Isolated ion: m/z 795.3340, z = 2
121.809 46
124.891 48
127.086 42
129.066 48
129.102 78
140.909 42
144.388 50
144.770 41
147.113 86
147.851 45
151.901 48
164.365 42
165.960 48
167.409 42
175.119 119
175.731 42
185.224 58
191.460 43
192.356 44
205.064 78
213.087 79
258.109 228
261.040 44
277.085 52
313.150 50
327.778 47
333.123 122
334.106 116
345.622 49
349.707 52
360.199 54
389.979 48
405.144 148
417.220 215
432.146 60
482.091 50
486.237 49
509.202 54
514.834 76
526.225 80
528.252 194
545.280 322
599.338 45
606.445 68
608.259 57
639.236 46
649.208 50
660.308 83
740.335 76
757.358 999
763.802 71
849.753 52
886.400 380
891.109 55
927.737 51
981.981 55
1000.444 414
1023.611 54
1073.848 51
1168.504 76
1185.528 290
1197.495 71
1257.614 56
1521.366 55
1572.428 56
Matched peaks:
  175.119 y1 +R
  360.199 y3 +GQ
  417.220 y4 +G
  545.280 y5 +Q
  660.308 y6 +D
  757.358 y7 +P
  886.400 y8 +E
  1000.444 y9 +N
  1185.528 y11 +GQ
  129.066 b2 +AG
  258.109 b3 +E
  405.144 b4 +M[+15.9949]
  528.252 y5-NH3
  740.335 y7-NH3
  1168.504 y11-NH3
  526.225 b6-CH4SO
  205.064 M[+15.9949]G internal
  213.087 PD internal
  277.085 EM[+15.9949] internal
  333.123 M[+15.9949]GQ internal
  334.106 GEM[+15.9949] internal
Plausible peptides:
1) AGEM[+15.9949]GQNEPDQGGQR | 99%
Elemental formula: C60H96N22O27S; Precursor error: -0.1 ppm; Explained intensity: 64%; Backbone bonds with an ion: 11 of 14; Protein's organism: Homo sapiens; Measured neutral mass: 1588.653 Da; Residues whose order the peaks leave open: A1-G2, G5-Q6, G13-Q14

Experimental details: The analysed material came from Homo sapiens. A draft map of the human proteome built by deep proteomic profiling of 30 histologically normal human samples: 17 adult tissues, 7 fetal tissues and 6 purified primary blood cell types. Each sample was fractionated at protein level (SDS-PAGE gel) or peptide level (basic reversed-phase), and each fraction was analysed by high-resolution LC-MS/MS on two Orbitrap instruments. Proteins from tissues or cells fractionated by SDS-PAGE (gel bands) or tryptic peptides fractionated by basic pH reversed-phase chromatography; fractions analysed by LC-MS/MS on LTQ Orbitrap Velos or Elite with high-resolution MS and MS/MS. Frag. method: HCD.